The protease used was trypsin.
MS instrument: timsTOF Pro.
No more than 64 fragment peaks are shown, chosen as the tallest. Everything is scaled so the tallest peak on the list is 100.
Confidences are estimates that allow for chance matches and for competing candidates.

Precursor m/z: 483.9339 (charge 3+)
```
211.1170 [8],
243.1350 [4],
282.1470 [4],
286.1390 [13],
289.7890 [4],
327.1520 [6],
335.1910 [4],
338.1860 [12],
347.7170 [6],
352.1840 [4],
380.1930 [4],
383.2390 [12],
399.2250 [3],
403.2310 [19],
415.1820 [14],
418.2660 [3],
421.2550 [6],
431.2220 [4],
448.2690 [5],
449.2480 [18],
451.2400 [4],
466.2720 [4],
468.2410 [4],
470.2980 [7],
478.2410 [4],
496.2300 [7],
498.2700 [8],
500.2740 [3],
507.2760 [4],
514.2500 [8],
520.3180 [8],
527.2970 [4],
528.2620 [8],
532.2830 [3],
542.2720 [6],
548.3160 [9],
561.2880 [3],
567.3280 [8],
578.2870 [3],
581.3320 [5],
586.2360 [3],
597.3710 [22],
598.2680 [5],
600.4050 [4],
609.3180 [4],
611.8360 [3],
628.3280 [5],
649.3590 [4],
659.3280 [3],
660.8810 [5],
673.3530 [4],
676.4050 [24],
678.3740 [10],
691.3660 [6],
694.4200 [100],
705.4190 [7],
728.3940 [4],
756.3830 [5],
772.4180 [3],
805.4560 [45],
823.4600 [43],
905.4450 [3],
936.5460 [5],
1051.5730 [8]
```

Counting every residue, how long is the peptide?
13 amino acid residues.

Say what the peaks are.
243.1350: int IE
286.1390: b3
347.7170: y6^2
383.2390: y3
399.2250: b4
403.2310: y7-H2O^2
449.2480: int PLTH
466.2720: y4-H2O
514.2500: b5
548.3160: int PLTHV
597.3710: y5
609.3180: b6-H2O
660.8810: y12^2
676.4050: y6-H2O
694.4200: y6
756.3830: b7
805.4560: y7-H2O
823.4600: y7
936.5460: y8
1051.5730: y9

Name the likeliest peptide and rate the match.
EVGLDIEPLTHVK
Match confidence: confident, 99%